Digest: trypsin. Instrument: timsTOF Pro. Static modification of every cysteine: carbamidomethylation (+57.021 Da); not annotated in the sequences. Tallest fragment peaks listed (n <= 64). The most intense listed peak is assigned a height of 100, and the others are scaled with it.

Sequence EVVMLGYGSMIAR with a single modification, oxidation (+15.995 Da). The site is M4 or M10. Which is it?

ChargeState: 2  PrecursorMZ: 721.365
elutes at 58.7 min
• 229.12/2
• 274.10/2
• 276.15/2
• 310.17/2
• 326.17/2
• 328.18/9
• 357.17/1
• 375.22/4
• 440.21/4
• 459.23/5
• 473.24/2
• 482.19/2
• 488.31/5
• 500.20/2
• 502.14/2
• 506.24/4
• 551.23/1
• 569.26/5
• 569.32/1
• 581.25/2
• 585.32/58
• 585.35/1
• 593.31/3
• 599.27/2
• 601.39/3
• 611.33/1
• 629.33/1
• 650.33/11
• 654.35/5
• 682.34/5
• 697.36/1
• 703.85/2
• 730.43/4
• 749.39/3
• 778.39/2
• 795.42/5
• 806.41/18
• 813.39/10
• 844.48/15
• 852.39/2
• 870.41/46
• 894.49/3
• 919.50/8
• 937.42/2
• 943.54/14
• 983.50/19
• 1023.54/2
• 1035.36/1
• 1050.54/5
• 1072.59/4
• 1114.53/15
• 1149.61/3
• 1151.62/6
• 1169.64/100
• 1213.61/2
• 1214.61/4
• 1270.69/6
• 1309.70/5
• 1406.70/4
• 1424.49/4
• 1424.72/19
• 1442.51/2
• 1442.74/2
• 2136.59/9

A fit to y6 at 650.33, y8 at 870.41 and y9 at 983.50 is obtained with M10 and not with M4. Assigned site M10: EVVMLGYGSM(ox)IAR.

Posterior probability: 0.99
Fragment annotation: 229.12 (b2), 310.17 (b3-H2O), 328.18 (b3), 459.23 (b4), 593.31 (y5), 611.33 (b6-H2O), 629.33 (b6), 650.33 (y6), 749.39 (y7-CH4SO), 806.41 (y8-CH4SO), 813.39 (y7), 870.41 (y8), 919.50 (y9-CH4SO), 983.50 (y9), 1050.54 (y10-CH4SO), 1114.53 (y10), 1149.61 (y11-CH4SO), 1213.61 (y11)